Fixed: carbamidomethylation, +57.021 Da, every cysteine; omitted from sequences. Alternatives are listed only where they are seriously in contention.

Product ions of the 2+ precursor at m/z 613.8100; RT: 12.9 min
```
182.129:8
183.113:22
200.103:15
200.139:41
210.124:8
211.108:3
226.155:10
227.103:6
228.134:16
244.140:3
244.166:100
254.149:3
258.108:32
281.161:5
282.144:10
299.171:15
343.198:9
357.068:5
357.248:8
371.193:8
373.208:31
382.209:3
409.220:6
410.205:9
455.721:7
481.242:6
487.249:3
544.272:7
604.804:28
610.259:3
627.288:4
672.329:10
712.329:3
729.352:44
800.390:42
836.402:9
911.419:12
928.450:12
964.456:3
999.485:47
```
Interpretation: QVAQAGGAGNPEK, 0.98
Mass error: +0.3 ppm; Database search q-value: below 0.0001; Species: Aquifex aeolicus; Observed mass: 1225.605 Da; Order taken from the database: Q1-V2, G7-A8, P11-K13
Fragment matches: 373.208 y3, 487.249 y4, 544.272 y5, 672.329 y7, 729.352 y8, 800.390 y9, 928.450 y10, 999.485 y11, 228.134 b2, 299.171 b3, 712.329 y8-NH3, 911.419 y10-NH3, 455.721 y10-H2O²⁺, 210.124 b2-H2O, 211.108 b2-NH3, 281.161 b3-H2O, 282.144 b3-NH3, 409.220 b4-H2O, 410.205 b4-NH3, 481.242 b5-NH3, 836.402 b10-H2O, 200.139 a2, 604.804 p-H2O²⁺, 200.103 internal AQ, 227.103 internal PE

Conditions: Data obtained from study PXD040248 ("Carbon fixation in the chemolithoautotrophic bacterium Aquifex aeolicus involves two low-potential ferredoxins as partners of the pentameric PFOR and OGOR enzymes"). Sample from Aquifex aeolicus. Conditions of this sample: strain: VF5; material: cells; medium: SME mineral medium with H2/CO2 and thiosulfate; time: late exponential phase; extract: soluble fraction. Enzyme used for proteolysis: trypsin. Note that the data were acquired on Q Exactive with HCD fragmentation.